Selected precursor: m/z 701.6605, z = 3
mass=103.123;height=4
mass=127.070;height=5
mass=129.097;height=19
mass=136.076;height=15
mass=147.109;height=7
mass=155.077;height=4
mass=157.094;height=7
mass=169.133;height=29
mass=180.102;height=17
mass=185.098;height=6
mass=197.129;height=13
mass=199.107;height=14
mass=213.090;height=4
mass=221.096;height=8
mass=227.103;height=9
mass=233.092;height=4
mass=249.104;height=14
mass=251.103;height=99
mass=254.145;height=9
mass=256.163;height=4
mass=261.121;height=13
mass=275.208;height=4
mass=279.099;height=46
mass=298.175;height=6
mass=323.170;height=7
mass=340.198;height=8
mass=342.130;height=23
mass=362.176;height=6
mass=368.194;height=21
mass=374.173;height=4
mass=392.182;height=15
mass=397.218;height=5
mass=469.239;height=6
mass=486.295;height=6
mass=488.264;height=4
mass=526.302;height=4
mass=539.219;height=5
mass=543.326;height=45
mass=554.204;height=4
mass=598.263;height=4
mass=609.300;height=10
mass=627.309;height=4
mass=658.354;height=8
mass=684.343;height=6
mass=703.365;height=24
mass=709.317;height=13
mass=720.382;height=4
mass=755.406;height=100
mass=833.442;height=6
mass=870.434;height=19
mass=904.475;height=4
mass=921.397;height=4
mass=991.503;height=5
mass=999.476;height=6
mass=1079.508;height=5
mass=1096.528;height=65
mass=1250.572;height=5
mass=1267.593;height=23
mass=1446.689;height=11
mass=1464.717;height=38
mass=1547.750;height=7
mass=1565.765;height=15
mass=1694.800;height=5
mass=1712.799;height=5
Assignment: DYIM[+15.9949]TPVGNPEDPDGPNKK
How sure: 99%
Runners-up: nothing close
Elemental formula: C90H139N23O33S
Share of listed intensity explained: 69%
Cleavages seen: 11 of 18
Order not shown by the fragments: D1-Y2, T5-V7, G8-N9, G15-N17
Fragment matches: 275.208 is y2, 543.326 is y5, 658.354 is y6, 755.406 is y7, 870.434 is y8, 999.476 is y9, 1096.528 is y10, 1267.593 is y12, 279.099 is b2, 392.182 is b3, 539.219 is b4, 526.302 is y5-NH3, 1079.508 is y10-NH3, 1250.572 is y12-NH3, 1446.689 is y14-NH3, 1547.750 is y15-NH3, 374.173 is b3-H2O, 251.103 is a2, 169.133 is internal-PV-CO, 197.129 is internal-PV, 199.107 is internal-TP, 213.090 is internal-DP, 227.103 is internal-PE, 298.175 is internal-TPV, 340.198 is internal-PNK, 342.130 is internal-PED, 362.176 is internal-IM[+15.9949]T, 368.194 is internal-PVGN, 397.218 is internal-GPNK, 609.300 is internal-PDGPNK, 136.076 is imm Y

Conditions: Digestion of the proteins employed trypsin.